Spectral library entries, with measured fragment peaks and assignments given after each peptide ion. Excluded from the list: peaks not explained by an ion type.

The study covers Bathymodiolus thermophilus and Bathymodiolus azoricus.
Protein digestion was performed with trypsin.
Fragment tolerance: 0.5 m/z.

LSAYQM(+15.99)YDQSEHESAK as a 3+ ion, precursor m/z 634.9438
544.7  11 "y13^3",
568.4  42 "y14^3",
597.5  11 "y10^2 or y15^3",
670.8  7 "y11^2",
734.7  11 "y12^2",
735.5  19 "b12^2",
816.6  42 "y13^2",
852.1  100 "y14^2",
895.6  60 "y15^2"
Chance of being right: 99%